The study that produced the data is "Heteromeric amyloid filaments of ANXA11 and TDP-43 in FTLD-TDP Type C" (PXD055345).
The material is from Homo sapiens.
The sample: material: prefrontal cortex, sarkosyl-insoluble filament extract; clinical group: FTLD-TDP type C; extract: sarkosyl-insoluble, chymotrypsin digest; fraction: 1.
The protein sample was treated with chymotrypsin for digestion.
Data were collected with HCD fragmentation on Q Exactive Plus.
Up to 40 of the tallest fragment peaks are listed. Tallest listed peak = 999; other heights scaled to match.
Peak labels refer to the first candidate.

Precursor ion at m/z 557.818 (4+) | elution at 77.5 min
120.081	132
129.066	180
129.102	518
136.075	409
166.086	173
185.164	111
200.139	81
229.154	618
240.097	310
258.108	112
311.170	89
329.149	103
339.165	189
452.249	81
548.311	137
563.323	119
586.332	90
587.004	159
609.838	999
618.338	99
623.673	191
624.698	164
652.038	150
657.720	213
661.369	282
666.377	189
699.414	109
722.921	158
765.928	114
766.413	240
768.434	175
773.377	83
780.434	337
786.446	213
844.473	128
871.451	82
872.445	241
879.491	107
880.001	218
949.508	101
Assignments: 609.838 is y10++, 229.154 is y2, 780.434 is y13++, 240.097 is b2-H2O, 766.413 is b7-H2O, 880.001 is y15++, 657.720 is y17+++, 666.377 is y11++, 339.165 is b3-H2O, 624.698 is y16+++, 587.004 is y15+++, 722.921 is y12++, 563.323 is y14+++, 258.108 is b2, 879.491 is b8-H2O, 200.139 is int(AK), 452.249 is b4-H2O
Top hit: EQVIAKDLLPSRDRQHLPL
Confidence: 0.99
Not ruled out: none in contention
Mods: none
Chemical formula: C98H166N30O29
Monoisotopic mass: 2227.2437 Da
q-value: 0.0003
Organism: Homo sapiens
Observed mass: 2227.243 Da
Residues whose order the peaks leave open: E1-Q2, P10-L17, P18-L19
Further peaks fit a co-eluting peptide: RLGSATISYF/2 at m/z 557.80, with 166.086 is y1, 329.149 is y2, 586.332 is b6, 699.414 is b7, 786.446 is b8, 949.508 is b9